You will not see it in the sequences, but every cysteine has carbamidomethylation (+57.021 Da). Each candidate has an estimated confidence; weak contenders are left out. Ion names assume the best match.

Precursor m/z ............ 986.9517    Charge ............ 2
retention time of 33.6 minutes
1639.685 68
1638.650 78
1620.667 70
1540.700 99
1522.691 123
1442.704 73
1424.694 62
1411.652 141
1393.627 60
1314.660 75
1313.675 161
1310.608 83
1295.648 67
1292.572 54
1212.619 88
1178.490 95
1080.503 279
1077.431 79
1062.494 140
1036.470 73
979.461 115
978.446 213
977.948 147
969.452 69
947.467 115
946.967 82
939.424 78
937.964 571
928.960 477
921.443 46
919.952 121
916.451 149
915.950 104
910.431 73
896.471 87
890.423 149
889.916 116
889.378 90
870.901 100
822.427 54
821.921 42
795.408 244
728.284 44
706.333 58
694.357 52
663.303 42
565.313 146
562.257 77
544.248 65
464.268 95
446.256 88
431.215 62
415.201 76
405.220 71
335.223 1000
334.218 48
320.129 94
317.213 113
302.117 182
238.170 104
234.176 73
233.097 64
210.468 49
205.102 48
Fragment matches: 205.102 a2 | 233.097 b2 | 234.176 internal-TK(+4.03) | 238.170 y2 | 302.117 b3-H2O | 317.213 y3-H2O | 320.129 b3 | 335.223 y3 | 415.201 b4-H2O | 431.215 internal-TSLE | 446.256 y4-H2O | 464.268 y4 | 544.248 b5-H2O | 562.257 b5 | 565.313 y5 | 663.303 b6 | 694.357 y6 | 706.333 y12 2+ | 795.408 b7 | 821.921 y15-H3PO4 2+ | 822.427 y15-H3PO4 2+ isotope | 870.901 y15 2+ | 896.471 b8 | 910.431 y8 | 921.443 y16 2+ | 937.964 p-H3PO4 2+ | 977.948 p-H2O 2+ | 978.446 p-NH3 2+ | 979.461 y9-H3PO4 | 1077.431 y9 | 1080.503 b10-H3PO4 | 1178.490 b10 | 1212.619 y11-H3PO4 | 1292.572 y11-H2O | 1310.608 y11 | 1313.675 y12-H3PO4 | 1393.627 y12-H2O | 1411.652 y12 | 1442.704 y13-H3PO4 | 1522.691 y13-H2O | 1540.700 y13 | 1620.667 b14-H2O | 1638.650 b14
Assignment: MTSLETK(+4.03)TS(+79.97)DTETEPSK(+4.03), 99%
Elemental formula: C76H122[2H]8N19O37PS; Precursor mass error: +2.7 ppm; Intensity explained: 71%; Bond coverage: 15 of 16; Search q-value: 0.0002; Measured neutral mass: 1971.889 Da

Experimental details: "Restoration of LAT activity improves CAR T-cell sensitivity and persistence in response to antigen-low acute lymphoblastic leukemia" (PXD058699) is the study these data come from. The sample was taken from Homo sapiens. The proteins had been digested by trypsin. Mass spectrometer: Q Exactive HF-X. Fragmentation method: HCD.